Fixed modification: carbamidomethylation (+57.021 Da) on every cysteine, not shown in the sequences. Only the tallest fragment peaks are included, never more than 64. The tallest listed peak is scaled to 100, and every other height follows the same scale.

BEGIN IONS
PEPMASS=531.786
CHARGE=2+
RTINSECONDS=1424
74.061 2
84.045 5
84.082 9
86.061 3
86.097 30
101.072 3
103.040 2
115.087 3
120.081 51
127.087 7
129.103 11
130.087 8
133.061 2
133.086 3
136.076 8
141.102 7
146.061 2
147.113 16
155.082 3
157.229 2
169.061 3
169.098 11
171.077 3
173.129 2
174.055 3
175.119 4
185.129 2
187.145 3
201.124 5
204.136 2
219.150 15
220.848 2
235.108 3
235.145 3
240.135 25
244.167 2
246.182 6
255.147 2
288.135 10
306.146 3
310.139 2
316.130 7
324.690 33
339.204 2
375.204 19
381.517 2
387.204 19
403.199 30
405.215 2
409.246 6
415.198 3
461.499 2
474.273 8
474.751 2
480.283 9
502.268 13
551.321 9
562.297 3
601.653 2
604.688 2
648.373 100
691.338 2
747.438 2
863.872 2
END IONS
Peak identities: 84.045: a1 | 84.082: imm. K-17 | 101.072: imm. Q | 120.081: imm. F | 129.103: y1-18 | 130.087: y1-17 | 136.076: imm. Y | 141.102: int. PA-28 | 147.113: y1 | 169.061: b2 | 169.098: int. PA | 235.108: int. AY | 240.135: int. PAA | 246.182: y2 | 288.135: a3 | 306.146: int. AAY | 316.130: b3 | 324.690: y6^2 | 339.204: int. VPAA | 387.204: a4 | 403.199: int. PAAY | 405.215: int. AAYV | 409.246: y3 | 415.198: b4 | 480.283: y4 | 502.268: int. PAAYV | 551.321: y5 | 648.373: y6 | 747.438: y7
ID: [-17.0265]-QGFVPAAYVK
Chance of being right: 0.99
PTMs: cyclisation to pyroglutamate on the N-terminus
Theoretical neutral mass: 1061.5546 Da
Explained intensity: 73%
Bonds covered: 8 of 9
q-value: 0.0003
Protein match: Spectrin alpha chain, non-erythrocytic 1 (SPTAN1, Q13813)
Taxon: Homo sapiens
Measured neutral mass: 1061.557 Da
Residues whose order the peaks leave open: Q1-G2

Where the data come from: Sample origin: Homo sapiens. Conditions of this sample: material: skin; fraction: upper gel band. The digesting enzyme was trypsin. The peptide ions were fragmented by HCD; the mass spectrometer was Orbitrap Eclipse.